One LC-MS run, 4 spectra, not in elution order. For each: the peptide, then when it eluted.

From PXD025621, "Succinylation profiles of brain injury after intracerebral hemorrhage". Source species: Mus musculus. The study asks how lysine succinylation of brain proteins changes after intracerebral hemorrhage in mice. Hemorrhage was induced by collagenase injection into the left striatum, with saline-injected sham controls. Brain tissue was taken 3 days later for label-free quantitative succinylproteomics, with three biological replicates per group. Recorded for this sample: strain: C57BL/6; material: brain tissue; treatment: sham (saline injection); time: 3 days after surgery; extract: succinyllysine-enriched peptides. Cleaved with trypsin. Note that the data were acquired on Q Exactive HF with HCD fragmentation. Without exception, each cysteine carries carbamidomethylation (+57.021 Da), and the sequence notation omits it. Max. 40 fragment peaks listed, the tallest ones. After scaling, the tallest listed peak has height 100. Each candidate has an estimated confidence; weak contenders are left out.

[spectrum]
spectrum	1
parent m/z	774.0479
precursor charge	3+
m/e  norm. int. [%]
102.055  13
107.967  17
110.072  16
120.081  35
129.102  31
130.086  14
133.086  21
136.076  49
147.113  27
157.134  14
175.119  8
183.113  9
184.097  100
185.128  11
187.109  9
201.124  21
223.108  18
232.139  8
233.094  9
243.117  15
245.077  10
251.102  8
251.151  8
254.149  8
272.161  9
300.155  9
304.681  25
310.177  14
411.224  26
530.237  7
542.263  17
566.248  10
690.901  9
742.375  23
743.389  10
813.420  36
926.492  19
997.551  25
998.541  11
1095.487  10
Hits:
1) YSTDVSVDEVK(+100.02)ALASLMTYK | confident, 99%
Annotation: 102.055 E immonium | 129.102 y1-H2O+ | 130.086 y1-NH3+ | 136.076 Y immonium | 147.113 y1+ | 157.134 internal AL-CO | 183.113 internal SL-H2O | 185.128 internal AL | 187.109 internal VS | 201.124 internal SL | 223.108 a2+ | 233.094 b2-H2O+ | 245.077 internal DE | 251.102 b2+ | 254.149 internal LAS-H2O | 272.161 internal LAS | 300.155 internal K(+100.02)A | 310.177 y2+ | 411.224 y3+ | 542.263 y4+ | 566.248 b5+ | 742.375 y6+ | 813.420 y7+ | 926.492 y8+ | 997.551 y9+ | 1095.487 b10+
tR = 50.3 min

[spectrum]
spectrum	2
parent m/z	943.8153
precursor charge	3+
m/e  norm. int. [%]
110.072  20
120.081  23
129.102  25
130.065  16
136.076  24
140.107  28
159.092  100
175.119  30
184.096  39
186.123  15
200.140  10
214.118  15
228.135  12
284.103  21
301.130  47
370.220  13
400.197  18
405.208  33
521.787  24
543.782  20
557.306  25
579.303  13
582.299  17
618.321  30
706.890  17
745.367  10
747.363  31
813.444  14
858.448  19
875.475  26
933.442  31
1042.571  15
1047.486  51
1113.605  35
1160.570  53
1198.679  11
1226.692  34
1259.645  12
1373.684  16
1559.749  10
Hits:
1) NVRPDYLK(+100.02)AIWNVINWENVTER | confident, 99%
Annotation: 136.076 Y immonium | 159.092 W immonium | 175.119 y1+ | 186.123 a2+ | 200.140 internal IN-CO | 214.118 b2+ | 228.135 internal IN | 301.130 internal WN | 370.220 b3+ | 400.197 internal WNV | 405.208 y3+ | 543.782 b8++ | 579.303 b9++ | 582.299 b5+ | 618.321 y5+ | 745.367 b6+ | 747.363 y6+ | 858.448 b7+ | 933.442 y7+ | 1047.486 y8+ | 1160.570 y9+ | 1259.645 y10+ | 1373.684 y11+ | 1559.749 y12+
tR = 52.6 min

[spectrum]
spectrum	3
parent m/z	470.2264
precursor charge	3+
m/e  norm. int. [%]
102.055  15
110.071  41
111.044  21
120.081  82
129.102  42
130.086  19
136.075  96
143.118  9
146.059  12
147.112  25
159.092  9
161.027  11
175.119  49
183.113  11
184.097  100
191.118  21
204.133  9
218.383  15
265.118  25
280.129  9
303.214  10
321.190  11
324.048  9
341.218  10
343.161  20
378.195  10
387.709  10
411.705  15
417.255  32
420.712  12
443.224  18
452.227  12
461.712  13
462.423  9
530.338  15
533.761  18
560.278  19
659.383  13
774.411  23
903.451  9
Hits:
1) NK(+100.02)YEDEINKR | confident, 99%
Annotation: 102.055 E immonium | 136.075 Y immonium | 175.119 y1+ | 303.214 y2+ | 321.190 y5-H2O++ | 343.161 b2+ | 387.709 y6++ | 417.255 y3+ | 443.224 y7-H2O++ | 452.227 y7++ | 530.338 y4+ | 533.761 y8++ | 659.383 y5+ | 774.411 y6+ | 903.451 y7+
tR = 8.2 min

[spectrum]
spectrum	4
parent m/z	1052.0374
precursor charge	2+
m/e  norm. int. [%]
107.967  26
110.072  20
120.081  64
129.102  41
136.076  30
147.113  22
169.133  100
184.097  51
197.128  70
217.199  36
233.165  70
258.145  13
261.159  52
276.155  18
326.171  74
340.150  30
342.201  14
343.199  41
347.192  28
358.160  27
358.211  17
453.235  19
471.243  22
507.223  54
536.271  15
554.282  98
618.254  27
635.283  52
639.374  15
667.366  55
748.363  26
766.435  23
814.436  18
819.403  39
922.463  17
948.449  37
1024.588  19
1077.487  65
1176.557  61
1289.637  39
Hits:
1) IFPVEK(+100.02)LVEEAIQCAEK | confident, 99%
Annotation: 120.081 F immonium | 129.102 y1-H2O+ | 147.113 y1+ | 169.133 internal PV-CO | 197.128 internal PV | 233.165 a2+ | 258.145 y2-H2O+ | 261.159 b2+ | 276.155 y2+ | 326.171 internal PVE | 340.150 internal EK(+100.02)-H2O | 342.201 internal K(+100.02)L | 347.192 y3+ | 358.160 internal EK(+100.02) | 358.211 b3+ | 453.235 internal EK(+100.02)L-H2O | 471.243 internal EK(+100.02)L | 507.223 y4+ | 554.282 internal PVEK(+100.02) | 618.254 y5-NH3+ | 635.283 y5+ | 667.366 internal PVEK(+100.02)L | 748.363 y6+ | 766.435 internal PVEK(+100.02)LV | 814.436 b6+ | 819.403 y7+ | 948.449 y8+ | 1077.487 y9+ | 1176.557 y10+ | 1289.637 y11+
tR = 57.8 min